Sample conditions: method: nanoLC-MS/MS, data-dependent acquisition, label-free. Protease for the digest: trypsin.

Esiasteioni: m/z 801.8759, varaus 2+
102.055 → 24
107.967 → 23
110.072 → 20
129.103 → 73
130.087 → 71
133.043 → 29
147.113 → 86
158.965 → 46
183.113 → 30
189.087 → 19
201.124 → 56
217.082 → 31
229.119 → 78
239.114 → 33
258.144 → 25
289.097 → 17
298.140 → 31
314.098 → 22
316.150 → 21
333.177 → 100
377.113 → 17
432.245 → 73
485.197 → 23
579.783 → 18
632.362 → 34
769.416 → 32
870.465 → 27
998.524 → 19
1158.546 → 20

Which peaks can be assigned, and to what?
147.113 [y(1) +K]; 333.177 [y(3) +GQ(deam)]; 432.245 [y(4) +V]; 632.362 [y(6) +TV]; 769.416 [y(7) +H]; 870.465 [y(8) +T]; 998.524 [y(9) +Q]; 579.783 [y(10)^2 +C(cam)]; 229.119 [b(2) +LD]; 316.150 [b(3) +S]; 129.103 [y(1)-18]; 130.087 [y(1)-17]; 258.144 [y(2)-18]; 298.140 [b(3)-18]; 201.124 [a(2)]; 189.087 [int(SE-28)]; 217.082 [int(SE)]; 239.114 [int(TH)]; 289.097 [int(C(cam)Q)]; 377.113 [int(SEC(cam))]; 102.055 [imm. E]; 110.072 [imm. H]; 133.043 [imm. C(cam)]

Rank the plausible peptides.
LDSEC(cam)QTHTVVGQ(deam)K
Estimated probability: 98%

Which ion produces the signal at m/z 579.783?
The peak at m/z 579.783 is assigned to y(10)^2, which represents the last 10 residues (CQTHTVVGQK), charge 2+.

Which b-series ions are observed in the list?
b2 and b3.

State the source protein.
Odorant-binding protein (Obp1f, P08937), residues 75 to 88.